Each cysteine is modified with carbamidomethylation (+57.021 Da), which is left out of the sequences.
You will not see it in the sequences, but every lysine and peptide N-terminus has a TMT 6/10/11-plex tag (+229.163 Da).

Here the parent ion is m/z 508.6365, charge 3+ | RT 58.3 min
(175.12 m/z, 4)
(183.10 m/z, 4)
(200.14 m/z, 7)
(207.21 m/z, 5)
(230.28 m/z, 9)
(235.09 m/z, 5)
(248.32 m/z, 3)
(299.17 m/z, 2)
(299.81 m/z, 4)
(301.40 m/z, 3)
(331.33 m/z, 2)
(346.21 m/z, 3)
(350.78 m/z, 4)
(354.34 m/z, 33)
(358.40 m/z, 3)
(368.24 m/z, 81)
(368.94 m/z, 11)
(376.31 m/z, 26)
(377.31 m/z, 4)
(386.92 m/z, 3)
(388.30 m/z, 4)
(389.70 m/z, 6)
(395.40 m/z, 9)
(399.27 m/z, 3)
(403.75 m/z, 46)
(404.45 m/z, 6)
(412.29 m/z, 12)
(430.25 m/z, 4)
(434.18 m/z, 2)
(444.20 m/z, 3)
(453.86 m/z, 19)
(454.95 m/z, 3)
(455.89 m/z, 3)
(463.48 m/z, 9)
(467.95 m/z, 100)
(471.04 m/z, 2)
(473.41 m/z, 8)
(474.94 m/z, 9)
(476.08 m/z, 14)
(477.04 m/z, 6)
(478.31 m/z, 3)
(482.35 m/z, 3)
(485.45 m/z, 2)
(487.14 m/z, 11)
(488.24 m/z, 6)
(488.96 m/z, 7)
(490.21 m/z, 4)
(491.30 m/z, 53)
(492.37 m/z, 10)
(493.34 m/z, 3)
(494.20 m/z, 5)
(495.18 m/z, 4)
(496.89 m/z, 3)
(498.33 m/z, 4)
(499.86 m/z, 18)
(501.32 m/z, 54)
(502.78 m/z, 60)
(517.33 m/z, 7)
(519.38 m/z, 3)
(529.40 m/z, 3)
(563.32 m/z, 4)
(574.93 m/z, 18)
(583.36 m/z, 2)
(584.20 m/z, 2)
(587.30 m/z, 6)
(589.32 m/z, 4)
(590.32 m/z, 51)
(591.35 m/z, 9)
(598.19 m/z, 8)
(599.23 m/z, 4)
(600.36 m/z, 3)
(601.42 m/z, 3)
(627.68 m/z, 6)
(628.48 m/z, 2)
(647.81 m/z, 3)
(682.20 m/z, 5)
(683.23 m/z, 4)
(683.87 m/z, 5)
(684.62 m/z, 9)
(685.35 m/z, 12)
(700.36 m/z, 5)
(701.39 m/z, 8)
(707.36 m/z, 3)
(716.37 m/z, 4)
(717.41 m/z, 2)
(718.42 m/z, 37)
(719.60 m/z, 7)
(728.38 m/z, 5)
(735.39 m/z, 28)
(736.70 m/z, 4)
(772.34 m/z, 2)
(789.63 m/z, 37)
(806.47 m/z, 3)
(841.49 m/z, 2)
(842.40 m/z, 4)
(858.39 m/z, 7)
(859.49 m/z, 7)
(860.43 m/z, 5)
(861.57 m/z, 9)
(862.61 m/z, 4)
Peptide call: TGIPHAQVDK (prob. 0.99)
Elemental formula: C62[13C]8H116N16[15N]2O19
Calculated monoisotopic mass: 1522.8873 Da
Mass error: +0.2 ppm
Matched intensity: 58%
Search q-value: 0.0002
Protein match: Nuclear cap-binding protein subunit 1 (PAPYR_10227, A0ABQ8U6I2)
Protein positions: 220-229
Protein's organism: Paratrimastix pyriformis
Precursor neutral mass: 1522.888 Da
Ions assigned: 368.24: b5++ | 376.31: y1 | 377.31: y1 13C | 388.30: b2 | 395.40: y5++ | 403.75: b6++ | 467.95: b7++ | 491.30: y2 | 492.37: y2 13C | 501.32: b3 | 502.78: precursor-H2O+++ | 574.93: b9++ | 590.32: y3 | 591.35: y3 13C | 718.42: y4 | 719.60: y4 13C | 735.39: b5 | 789.63: y5 | 806.47: b6

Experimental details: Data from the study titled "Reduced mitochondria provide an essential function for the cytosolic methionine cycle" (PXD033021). The biological material was derived from Paratrimastix pyriformis. Sample details: material: cells; tmt channels: differential centrifugation subcellular fractions (LOPIT). Proteins were subjected to digestion with trypsin. Acquisition details: instrument Orbitrap Fusion, fragmentation CID. Low-resolution MS/MS; allow 0.5 m/z on fragment masses.